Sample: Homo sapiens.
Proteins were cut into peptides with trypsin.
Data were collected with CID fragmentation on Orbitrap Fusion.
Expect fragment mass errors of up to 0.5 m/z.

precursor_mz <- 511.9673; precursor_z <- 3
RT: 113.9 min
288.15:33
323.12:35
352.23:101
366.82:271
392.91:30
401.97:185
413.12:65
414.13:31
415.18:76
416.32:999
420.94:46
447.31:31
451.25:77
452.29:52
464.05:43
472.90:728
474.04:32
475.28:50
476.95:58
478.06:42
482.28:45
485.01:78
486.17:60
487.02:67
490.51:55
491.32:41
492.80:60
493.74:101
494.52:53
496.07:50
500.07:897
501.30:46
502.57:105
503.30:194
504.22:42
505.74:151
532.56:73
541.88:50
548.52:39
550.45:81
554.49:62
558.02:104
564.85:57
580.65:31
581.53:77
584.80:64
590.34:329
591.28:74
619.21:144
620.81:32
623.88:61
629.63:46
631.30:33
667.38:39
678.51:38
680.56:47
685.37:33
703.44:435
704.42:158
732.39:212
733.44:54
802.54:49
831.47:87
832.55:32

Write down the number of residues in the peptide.
Residue count: 11.

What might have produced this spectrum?
(+304.21)-AENLVLSTNLR, 0.99

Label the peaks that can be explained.
288.15 = y2, 352.23 = y6(2+), 366.82 = b4(2+), 401.97 = y7(2+), 416.32 = b5(2+), 472.90 = b6(2+), 503.30 = y4, 504.22 = y4 M+1, 558.02 = b8-H2O(2+), 590.34 = y5, 619.21 = b3, 703.44 = y6, 704.42 = y6 M+1, 732.39 = b4, 733.44 = b4 M+1, 802.54 = y7, 831.47 = b5, 832.55 = b5 M+1

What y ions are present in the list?
y2, y4, y5, y6 and y7.

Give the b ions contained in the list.
b3, b4, b5 and b6.

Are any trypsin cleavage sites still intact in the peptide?
Zero.